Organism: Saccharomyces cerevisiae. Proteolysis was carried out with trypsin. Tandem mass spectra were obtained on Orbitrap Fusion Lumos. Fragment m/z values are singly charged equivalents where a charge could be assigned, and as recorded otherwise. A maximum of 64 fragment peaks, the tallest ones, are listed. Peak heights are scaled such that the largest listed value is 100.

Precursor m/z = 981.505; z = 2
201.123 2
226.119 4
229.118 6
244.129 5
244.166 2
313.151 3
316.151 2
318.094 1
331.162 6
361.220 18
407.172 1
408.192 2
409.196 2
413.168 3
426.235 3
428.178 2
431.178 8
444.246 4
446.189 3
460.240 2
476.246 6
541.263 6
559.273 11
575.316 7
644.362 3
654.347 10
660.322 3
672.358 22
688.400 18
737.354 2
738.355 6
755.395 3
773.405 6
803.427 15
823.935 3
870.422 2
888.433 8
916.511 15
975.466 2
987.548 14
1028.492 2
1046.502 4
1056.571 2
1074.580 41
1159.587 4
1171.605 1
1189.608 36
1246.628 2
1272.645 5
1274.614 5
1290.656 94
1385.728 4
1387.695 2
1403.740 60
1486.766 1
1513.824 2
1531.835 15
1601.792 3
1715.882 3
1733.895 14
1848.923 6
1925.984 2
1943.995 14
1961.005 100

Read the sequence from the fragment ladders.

From precursor m/z 981.505 and charge 2+, the neutral mass comes to 1960.995 Da.

y series from the C-terminal end, starting value H2O + H+ (19.018):
y? 361.220: +342.202 = a gap of unknown composition
y? 476.246: +115.026 = D
y? 575.316: +99.070 = V
y? 688.400: +113.084 = L/I
y? 803.427: +115.027 = D
y? 916.511: +113.084 = L/I
y? 987.548: +71.037 = A
y? 1074.580: +87.032 = S
y? 1189.608: +115.028 = D
y? 1290.656: +101.048 = T
y? 1403.740: +113.084 = L/I
y? 1531.835: +128.095 = K
y? 1733.895: +202.060 = perhaps A + M, or C + V, or D + S (order unknown)
y? 1848.923: +115.028 = D
From the last y ion up to MH+: 113.08 = L/I

Beginning at a proton (1.007), read the b ions from the N-terminus:
b2 229.118: +228.111 = perhaps D + L/I, or E + V, or M + P (order unknown)
b3 316.151: +87.033 = S
b4 431.178: +115.027 = D
b5 559.273: +128.095 = K
b6 672.358: +113.085 = L/I
b7 773.405: +101.047 = T
b8 888.433: +115.028 = D
b9 975.466: +87.033 = S
b10 1046.502: +71.036 = A
b11 1159.587: +113.085 = L/I
b12 1274.614: +115.027 = D
b13 1387.695: +113.081 = L/I
b14 1486.766: +99.071 = V
b15 1601.792: +115.026 = D
Difference between MH+ less water and the last b ion: 342.20 = perhaps R + W (order unknown)

These steps get as far as LDSDKLTDSALDLVD[342.202], leaving the gaps open. Leu and Ile weigh the same, so both are written L.

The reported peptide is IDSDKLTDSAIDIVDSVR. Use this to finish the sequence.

SVR weighs 342.202, for the gap of 342.202.
The peptide's calculated mass is 1960.995 Da.

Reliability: 99%
Peak annotations:
y12 1290.66
y13 1403.74
y10 1074.58
y11 1189.61
b6 672.36
y6 688.40
y3 361.22
y14 1531.84
y7 803.43
y8 916.51
y9 987.55
y16 1733.90
b5 559.27
b6-H2O 654.35
b8 888.43
b4 431.18
y5 575.32
b2 229.12
b7 773.41
b5-H2O 541.26
y4 476.25
y17 1848.92
int. SDK 331.16
int. DK 244.13
b12 1274.61
y12-H2O 1272.65
y13-H2O 1385.73
b10 1046.50
b11 1159.59
int. SDKL 444.25
a6 644.36
b15 1601.79
y16-H2O 1715.88
int. SDK-H2O 313.15
int. DSDK 446.19
b4-H2O 413.17
y15^2 823.94
b7-H2O 755.40
b8-H2O 870.42
y14-H2O 1513.82
b9 975.47
a2 201.12
y10-H2O 1056.57
b3 316.15
b10-H2O 1028.49
b13 1387.70
y11-H2O 1171.61
int. DSD 318.09
b14 1486.77